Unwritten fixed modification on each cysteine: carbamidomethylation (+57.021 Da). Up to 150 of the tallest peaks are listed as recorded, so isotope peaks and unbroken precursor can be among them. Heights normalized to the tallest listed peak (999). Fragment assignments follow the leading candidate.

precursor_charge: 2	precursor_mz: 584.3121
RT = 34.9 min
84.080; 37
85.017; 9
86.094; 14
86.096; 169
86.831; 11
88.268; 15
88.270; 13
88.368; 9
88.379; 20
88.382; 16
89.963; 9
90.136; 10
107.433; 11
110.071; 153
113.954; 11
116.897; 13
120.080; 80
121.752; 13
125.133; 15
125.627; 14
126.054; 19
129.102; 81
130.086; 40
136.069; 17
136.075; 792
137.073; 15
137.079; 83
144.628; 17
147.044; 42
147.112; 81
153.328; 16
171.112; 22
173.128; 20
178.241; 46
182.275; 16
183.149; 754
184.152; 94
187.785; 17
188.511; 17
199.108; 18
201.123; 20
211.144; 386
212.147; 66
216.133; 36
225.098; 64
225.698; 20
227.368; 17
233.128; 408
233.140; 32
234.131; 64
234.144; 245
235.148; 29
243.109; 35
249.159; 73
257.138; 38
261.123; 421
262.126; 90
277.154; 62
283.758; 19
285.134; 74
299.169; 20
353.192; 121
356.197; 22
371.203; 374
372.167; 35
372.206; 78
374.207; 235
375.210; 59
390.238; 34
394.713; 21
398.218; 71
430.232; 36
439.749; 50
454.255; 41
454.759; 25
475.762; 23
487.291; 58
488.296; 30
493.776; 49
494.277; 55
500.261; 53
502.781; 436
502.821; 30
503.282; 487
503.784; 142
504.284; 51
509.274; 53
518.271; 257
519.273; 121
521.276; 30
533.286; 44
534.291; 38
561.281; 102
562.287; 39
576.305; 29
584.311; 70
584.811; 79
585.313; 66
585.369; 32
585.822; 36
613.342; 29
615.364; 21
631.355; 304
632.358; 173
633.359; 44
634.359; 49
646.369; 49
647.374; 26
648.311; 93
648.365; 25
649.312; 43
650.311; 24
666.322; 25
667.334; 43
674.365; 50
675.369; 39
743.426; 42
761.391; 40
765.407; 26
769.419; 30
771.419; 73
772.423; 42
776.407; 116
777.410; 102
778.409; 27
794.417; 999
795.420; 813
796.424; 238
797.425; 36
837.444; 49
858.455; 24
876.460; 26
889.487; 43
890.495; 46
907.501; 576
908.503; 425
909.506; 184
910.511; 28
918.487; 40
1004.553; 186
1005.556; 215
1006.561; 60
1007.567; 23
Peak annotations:
147.112  y1 +K
234.144  y2 +S
371.203  y3 +H
518.271  y4 +F
631.355  y5 +L
794.417  y6 +Y
907.501  y7 +I
454.255  y7^2
1004.553  y8 +P
502.781  y8^2
261.123  b2 +YP
374.207  b3 +I
129.102  y1-18
130.086  y1-17
216.133  y2-18
353.192  y3-18
500.261  y4-18
613.342  y5-18
776.407  y6-18
889.487  y7-18
493.776  y8-18^2
356.197  b3-18
233.128  a2
584.311  prec^2
183.149  internal-PI-28
211.144  internal-PI
225.098  internal-HS
249.159  internal-IY-28
257.138  internal-FH-28
277.154  internal-IY
285.134  internal-FH
372.167  internal-FHS
390.238  internal-IYL
398.218  internal-LFH
487.291  internal-PIYL
561.281  internal-YLFH
634.359  internal-PIYLF
771.419  internal-PIYLFH
84.080  Imm-K-17
86.096  Imm-L/I
110.071  Imm-H
120.080  Imm-F
136.075  Imm-Y
137.079  Imm-Y+i
184.152  internal-PI-28+i
212.147  internal-PI+i
234.131  a2+i
235.148  y2+i
262.126  b2+i
372.206  y3+i
375.210  b3+i
454.759  y7^2+i
488.296  internal-PIYL+i
494.277  y8-18^2+i
503.282  y8^2+i
503.784  y8^2+2i
504.284  y8^2+3i
519.273  y4+i
562.287  internal-YLFH+i
584.811  prec^2+i
585.313  prec^2+2i
632.358  y5+i
633.359  y5+2i
772.423  internal-PIYLFH+i
777.410  y6-18+i
778.409  y6-18+2i
795.420  y6+i
796.424  y6+2i
797.425  y6+3i
890.495  y7-18+i
908.503  y7+i
909.506  y7+2i
910.511  y7+3i
1005.556  y8+i
1006.561  y8+2i
1007.567  y8+3i
Proposed peptide: YPIYLFHSK
Confidence: 99%
Monoisotopic mass: 1166.6124 Da; Explained intensity: 87%; Backbone bonds with an ion: 8 of 8; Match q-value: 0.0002; Order not fixed by the main ion series: none

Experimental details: The biological material was derived from Prevotella intermedia ATCC 25611 = DSM 20706. Sample conditions: strain: ATCC 25611; medium: brain-heart infusion and tryptic soy broth with hemin, vitamin K and cysteine; time: 24 h growth. Proteins were subjected to digestion with trypsin. Which instrument and fragmentation? Orbitrap Fusion Lumos and HCD.